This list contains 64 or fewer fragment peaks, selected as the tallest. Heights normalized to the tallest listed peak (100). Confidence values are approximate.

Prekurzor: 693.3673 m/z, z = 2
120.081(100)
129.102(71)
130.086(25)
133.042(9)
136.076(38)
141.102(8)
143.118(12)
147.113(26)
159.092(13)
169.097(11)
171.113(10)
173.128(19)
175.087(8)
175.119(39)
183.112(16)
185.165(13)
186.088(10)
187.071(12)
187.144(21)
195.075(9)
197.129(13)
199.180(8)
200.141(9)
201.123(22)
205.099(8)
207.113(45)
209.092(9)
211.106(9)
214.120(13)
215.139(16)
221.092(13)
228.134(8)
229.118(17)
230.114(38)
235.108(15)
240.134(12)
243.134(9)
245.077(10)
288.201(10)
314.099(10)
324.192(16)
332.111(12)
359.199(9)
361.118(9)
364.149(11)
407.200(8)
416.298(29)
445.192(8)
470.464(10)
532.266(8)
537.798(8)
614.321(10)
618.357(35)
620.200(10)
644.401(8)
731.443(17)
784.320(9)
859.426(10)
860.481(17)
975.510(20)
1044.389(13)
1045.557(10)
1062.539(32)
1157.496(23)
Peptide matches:
* [Gln->pyro-Glu]-QVISDELSDKLR (almost certain)
PTMs: cyclisation to pyroglutamate on the N-terminus | Molecular formula: C59H100N16O22 | Monoisotopic mass: 1384.7198 Da | Matched intensity: 24% | Stretches of unproven order: Q1-V2, S8-D9
Assignments:
175.12: y1
183.11: a2
211.11: b2
288.20: y2
314.10: internal-SDE-H2O
324.19: b3
332.11: internal-SDE
416.30: y3
445.19: internal-ISDE
618.36: y5
731.44: y6
860.48: y7
975.51: y8
1062.54: y9

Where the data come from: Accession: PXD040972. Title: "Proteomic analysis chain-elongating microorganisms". Sample details: organism: Clostridium kluyveri-dominated enrichment culture; material: cell pellet; medium: mineral medium. Enzyme: trypsin. These are HCD spectra acquired on Q Exactive.